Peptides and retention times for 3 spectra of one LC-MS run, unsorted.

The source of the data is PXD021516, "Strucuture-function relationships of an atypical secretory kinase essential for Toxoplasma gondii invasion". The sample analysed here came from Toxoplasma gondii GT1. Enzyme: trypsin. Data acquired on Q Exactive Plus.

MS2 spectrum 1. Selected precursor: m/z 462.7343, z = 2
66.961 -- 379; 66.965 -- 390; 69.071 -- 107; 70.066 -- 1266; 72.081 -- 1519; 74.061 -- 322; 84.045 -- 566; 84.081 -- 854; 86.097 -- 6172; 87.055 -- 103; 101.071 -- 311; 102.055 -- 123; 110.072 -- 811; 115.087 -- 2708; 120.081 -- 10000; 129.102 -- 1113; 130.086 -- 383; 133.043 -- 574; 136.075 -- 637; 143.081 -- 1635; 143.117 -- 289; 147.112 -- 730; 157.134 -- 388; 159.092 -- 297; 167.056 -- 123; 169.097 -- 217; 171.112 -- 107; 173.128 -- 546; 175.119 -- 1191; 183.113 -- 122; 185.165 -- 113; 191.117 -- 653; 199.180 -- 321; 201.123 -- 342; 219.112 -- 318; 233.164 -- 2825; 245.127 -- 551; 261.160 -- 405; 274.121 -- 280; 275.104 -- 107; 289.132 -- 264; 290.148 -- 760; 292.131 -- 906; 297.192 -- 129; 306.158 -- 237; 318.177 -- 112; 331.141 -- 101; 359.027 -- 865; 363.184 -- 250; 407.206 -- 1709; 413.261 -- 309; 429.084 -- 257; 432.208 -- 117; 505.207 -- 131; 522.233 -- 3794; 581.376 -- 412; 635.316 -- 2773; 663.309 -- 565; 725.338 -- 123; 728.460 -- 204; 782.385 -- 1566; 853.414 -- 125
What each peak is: {"imm(T)": 74.061, "imm(L/I)": 86.097, "a(2)": 115.087, "imm(F)": 120.081, "b(2)": 143.081, "y(1)": 175.119, "internal AF-CO": 191.117, "internal AF": 219.112, "internal FL-CO": 233.164, "internal FL": 261.160, "y(2)-NH3": 289.132, "b(3)": 290.148, "y(2)": 306.158, "y(3)": 407.206, "y(4)-NH3": 505.207, "y(4)": 522.233, "y(5)": 635.316, "y(6)": 782.385, "y(7)": 853.414}
Top hit: AAFLDTMR
How sure: 0.99
tR = 36.0 min

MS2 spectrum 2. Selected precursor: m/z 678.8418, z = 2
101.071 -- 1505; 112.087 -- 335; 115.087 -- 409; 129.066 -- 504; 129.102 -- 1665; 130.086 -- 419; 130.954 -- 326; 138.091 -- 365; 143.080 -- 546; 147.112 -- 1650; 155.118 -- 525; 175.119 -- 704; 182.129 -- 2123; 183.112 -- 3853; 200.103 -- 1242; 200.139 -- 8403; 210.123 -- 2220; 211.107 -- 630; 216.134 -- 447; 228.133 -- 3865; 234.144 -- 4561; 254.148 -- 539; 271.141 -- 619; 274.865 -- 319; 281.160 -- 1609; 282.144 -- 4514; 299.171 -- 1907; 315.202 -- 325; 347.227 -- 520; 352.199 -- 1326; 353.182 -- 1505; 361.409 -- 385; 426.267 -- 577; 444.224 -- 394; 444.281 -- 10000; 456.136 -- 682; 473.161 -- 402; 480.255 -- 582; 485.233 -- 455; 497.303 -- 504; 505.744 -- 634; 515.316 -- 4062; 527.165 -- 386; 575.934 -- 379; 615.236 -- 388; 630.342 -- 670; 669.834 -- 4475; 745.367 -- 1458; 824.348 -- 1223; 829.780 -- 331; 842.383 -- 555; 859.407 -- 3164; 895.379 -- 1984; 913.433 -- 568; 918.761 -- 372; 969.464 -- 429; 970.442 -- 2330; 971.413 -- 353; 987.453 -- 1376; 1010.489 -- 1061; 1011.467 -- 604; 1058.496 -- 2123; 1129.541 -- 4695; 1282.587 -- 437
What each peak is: {"a(1)": 101.071, "internal AA-CO": 115.087, "y(1)-H2O": 129.102, "y(1)-NH3": 130.086, "internal AA": 143.080, "y(1)": 147.112, "internal AQ": 200.103, "a(2)": 200.139, "b(2)-H2O": 210.123, "b(2)-NH3": 211.107, "y(2)-H2O": 216.134, "b(2)": 228.133, "y(2)": 234.144, "internal AAQ": 271.141, "b(3)-H2O": 281.160, "b(3)-NH3": 282.144, "b(3)": 299.171, "y(3)": 347.227, "b(4)-H2O": 352.199, "b(4)-NH3": 353.182, "y(4)-H2O": 426.267, "y(4)": 444.281, "internal QNDD": 473.161, "b(5)-H2O": 480.255, "y(9)-H2O++": 485.233, "y(5)-H2O": 497.303, "y(5)": 515.316, "y(6)": 630.342, "prec-H2O++": 669.834, "y(7)": 745.367, "b(8)-H2O": 824.348, "y(8)-NH3": 842.383, "y(8)": 859.407, "b(9)-H2O": 895.379, "y(9)-H2O": 969.464, "y(9)-NH3": 970.442, "y(10)": 1058.496, "y(11)": 1129.541}
Top hit: QVAAQNDDAPLSK
How sure: 0.99
tR = 22.2 min

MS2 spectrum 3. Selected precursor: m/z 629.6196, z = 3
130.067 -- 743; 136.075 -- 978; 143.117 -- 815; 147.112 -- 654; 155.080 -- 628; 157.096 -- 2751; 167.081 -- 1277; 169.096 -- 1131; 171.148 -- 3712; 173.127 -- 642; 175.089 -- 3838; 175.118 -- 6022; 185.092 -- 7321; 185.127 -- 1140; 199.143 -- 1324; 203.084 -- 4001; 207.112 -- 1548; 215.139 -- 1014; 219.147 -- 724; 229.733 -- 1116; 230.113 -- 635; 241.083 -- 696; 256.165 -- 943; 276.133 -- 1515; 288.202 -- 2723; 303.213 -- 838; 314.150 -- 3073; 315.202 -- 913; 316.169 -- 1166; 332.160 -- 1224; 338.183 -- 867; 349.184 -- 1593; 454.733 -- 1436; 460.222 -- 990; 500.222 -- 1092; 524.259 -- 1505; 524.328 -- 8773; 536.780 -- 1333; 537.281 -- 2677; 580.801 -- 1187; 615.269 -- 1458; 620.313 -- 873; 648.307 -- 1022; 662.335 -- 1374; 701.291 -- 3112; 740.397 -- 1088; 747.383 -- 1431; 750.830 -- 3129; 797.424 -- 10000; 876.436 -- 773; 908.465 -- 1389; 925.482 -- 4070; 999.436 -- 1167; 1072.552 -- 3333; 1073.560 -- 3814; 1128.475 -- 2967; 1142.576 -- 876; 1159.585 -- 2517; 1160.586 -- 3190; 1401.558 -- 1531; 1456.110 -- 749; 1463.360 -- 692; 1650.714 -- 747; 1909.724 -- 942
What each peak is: {"a(2)": 175.089, "y(1)": 175.118, "b(2)": 203.084, "internal ALA": 256.165, "y(2)": 303.213, "b(3)": 316.169, "y(7)++": 500.222, "y(9)++": 615.269, "y(11)++": 701.291, "y(12)++": 750.830, "y(7)": 999.436, "y(8)": 1128.475}
Top hit: MALAVGDTEC[Carbamidomethyl]EFMEKR
How sure: 0.99
tR = 40.8 min